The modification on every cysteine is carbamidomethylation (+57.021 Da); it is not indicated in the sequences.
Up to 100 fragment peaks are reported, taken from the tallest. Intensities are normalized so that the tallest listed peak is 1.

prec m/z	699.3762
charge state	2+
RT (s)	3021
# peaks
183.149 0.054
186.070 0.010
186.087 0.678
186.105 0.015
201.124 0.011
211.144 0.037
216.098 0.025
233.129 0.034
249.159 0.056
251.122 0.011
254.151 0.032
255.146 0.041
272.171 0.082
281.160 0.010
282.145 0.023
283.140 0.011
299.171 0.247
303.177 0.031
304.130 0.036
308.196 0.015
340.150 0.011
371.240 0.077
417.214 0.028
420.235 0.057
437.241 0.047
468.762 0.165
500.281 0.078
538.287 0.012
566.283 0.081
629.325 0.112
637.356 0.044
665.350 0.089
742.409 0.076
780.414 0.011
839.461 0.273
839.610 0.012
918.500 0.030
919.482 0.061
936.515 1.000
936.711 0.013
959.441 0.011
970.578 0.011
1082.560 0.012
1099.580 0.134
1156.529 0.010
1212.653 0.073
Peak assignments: 183.149 (int PI-CO); 186.087 (b2); 211.144 (int PI); 255.146 (y2-NH3); 272.171 (y2); 281.160 (b3-H2O); 282.145 (b3-NH3); 299.171 (b3); 308.196 (int PPI); 371.240 (y3); 420.235 (y7 2+); 437.241 (int PPIE); 468.762 (y8 2+); 500.281 (y4); 566.283 (int PPIEE); 629.325 (y5); 665.350 (int PPIEEV); 742.409 (y6); 839.461 (y7); 918.500 (y8-H2O); 919.482 (y8-NH3); 936.515 (y8); 1082.560 (y9-NH3); 1099.580 (y9); 1212.653 (y10)
Ranking: {"GQLYPPIEEVPR": "99%"}
Precursor mass error: +2.0 ppm | Share of listed intensity explained: 89% | Backbone bonds with an ion: 9 of 11 | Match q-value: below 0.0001 | Protein: Malic enzyme (LMXM_24_0770, E9AWR8) | Protein positions: 506-517 | Stretches of unproven order: G1-Q2, P11-R12

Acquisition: Organism: Leishmania mexicana MHOM/GT/2001/U1103. Sample details: strain: MHOM/GT/2001/U1103 Cas9 T7; material: flagellar skeletons (axonemes) of promastigotes; genotype: parental (Cas9 T7); extract: detergent- and salt-insoluble flagellar skeleton fraction. Digestion: trypsin. MS instrument: Q Exactive | fragmentation: HCD.